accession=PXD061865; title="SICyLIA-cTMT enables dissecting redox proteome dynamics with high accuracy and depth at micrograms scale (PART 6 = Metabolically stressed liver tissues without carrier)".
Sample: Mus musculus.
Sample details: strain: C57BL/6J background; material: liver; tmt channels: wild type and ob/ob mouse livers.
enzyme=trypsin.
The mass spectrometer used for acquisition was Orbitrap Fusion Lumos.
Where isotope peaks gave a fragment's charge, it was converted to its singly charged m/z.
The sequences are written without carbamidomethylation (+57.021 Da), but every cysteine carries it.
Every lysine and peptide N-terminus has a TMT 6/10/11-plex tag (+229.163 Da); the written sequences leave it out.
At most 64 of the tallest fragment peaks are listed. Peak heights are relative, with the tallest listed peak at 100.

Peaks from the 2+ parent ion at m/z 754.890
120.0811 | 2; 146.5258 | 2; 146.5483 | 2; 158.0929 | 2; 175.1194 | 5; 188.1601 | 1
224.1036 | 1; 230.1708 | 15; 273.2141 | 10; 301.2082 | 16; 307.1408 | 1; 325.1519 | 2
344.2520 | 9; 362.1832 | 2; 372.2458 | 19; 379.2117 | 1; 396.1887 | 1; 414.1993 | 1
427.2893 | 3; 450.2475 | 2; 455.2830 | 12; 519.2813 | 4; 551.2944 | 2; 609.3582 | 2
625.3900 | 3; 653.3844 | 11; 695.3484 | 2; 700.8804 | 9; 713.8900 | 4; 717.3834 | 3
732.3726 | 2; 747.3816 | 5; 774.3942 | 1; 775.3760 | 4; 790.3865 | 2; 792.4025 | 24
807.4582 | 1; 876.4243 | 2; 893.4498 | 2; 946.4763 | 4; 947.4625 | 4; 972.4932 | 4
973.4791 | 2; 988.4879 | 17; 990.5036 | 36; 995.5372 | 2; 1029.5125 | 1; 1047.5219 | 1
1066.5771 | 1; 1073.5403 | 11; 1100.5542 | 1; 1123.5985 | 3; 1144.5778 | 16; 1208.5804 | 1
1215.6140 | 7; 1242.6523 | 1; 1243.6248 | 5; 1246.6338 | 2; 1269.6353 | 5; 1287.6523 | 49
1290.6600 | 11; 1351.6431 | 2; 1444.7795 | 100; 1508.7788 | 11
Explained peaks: 990.50 [y10], 792.40 [y8], 372.25 [b2], 301.21 [b1], 1144.58 [y12-CH4SO], 230.17 [cleaved tag], 455.28 [b3-CH4SO], 1073.54 [y11-CH4SO], 1508.78 [precursor], 653.38 [b5-CH4SO], 273.21 [a1], 344.25 [a2], 175.12 [y1], 775.38 [y8-NH3], 519.28 [b3], 972.49 [y10-H2O], 717.38 [b5], 1123.60 [b11-CH4SO], 973.48 [y10-NH3], 450.25 [y4], 551.29 [y5], 893.45 [y9], 995.54 [b9-CH4SO], 876.42 [y9-NH3], 158.09 [y1-NH3], 120.08 [F immonium], 695.35 [y7], 362.18 [y3-NH3], 1066.58 [b10-CH4SO], 414.20 [int(PGSTA)], 807.46 [b7-CH4SO], 774.39 [y8-H2O], 1208.58 [y12], 379.21 [y3]
Leading candidate: AAM[Oxidation]PTPGSTAGFR (99%)
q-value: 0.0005
Source protein: Conserved oligomeric Golgi complex subunit 5 (Cog5, Q8C0L8)
Position in protein: 284-296
Taxon: Mus musculus
Order taken from the database: G7-S8, G11-F12